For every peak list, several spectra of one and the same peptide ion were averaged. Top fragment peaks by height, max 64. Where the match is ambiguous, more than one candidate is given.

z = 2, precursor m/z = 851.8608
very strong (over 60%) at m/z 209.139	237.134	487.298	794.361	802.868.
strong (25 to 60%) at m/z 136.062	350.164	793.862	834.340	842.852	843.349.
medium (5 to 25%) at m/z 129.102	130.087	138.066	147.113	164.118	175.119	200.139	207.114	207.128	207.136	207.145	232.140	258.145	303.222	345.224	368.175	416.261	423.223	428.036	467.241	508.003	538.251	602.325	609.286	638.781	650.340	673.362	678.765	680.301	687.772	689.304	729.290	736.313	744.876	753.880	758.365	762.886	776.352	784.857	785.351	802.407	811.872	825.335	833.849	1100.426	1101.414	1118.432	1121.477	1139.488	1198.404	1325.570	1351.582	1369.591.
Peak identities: 147.11 -> y1 | 423.22 -> y3 | 538.25 -> y4 | 609.29 -> y5 | 237.13 -> b2 | 368.18 -> b3 | 467.24 -> b4 | 129.10 -> y1-H2O | 130.09 -> y1-NH3 | 258.15 -> y2-H2O | 350.16 -> b3-H2O | 209.14 -> a2 | 802.87 -> p-H3PO4^2 | 842.85 -> p-H2O^2 | 843.35 -> p-NH3^2
ID: HVMVS[+79.9663]TGTSNADFEK
Estimated confidence: possible
Other candidates: HVMVSTGTS[+79.9663]NADFEK - unlikely; HVMVST[+79.9663]GTSNADFEK - unlikely; HVMVSTGT[+79.9663]SNADFEK - unlikely

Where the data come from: Species sampled: Escherichia coli. The fragments were produced by HCD.